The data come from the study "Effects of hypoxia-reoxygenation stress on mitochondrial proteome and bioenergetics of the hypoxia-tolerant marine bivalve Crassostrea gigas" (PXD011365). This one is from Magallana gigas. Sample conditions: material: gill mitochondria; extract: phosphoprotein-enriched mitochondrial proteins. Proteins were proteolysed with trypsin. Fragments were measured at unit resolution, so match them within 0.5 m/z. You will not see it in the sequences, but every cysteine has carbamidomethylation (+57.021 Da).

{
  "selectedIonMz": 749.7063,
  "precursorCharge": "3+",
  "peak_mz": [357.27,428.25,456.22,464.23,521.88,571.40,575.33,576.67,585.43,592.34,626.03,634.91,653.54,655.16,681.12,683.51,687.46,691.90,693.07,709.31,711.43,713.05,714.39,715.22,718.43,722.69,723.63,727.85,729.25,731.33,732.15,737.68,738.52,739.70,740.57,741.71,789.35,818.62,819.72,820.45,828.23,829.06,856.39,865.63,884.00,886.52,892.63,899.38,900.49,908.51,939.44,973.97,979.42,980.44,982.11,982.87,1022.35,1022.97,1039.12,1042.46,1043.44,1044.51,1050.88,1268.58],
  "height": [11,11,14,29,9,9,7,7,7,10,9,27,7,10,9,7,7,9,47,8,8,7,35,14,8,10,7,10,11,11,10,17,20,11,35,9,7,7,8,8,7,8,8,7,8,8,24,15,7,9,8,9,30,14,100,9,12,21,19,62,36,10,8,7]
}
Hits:
* GLNPNTTDKDLVNLCQPYGK (confident, 99%)
Modified residues: only the fixed ones
Formula: C96H155N27O33S
Intensity explained: 47%
Bond coverage: 9 of 19
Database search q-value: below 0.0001
Residues whose order the peaks leave open: G1-L2, P4-L11, L14-C15, P17-Y18
What each peak is: 982.11 [y17(2+)], 1042.46 [b19-H2O(2+) or b19-NH3(2+)], 693.07 [y18(3+)], 979.42 [y8], 464.23 [y4], 634.91 [b12(2+)], 892.63 [b16(2+)], 1022.97 [b18(2+)], 1039.12 [y18(2+)], 980.44 [y8 iso1], 592.34 [y5], 655.16 [y17(3+)], 691.90 [b13(2+)], 626.03 [b12-H2O(2+)], 1050.88 [b19(2+)], 575.33 [y5-NH3], 1268.58 [b12], 585.43 [b11(2+)]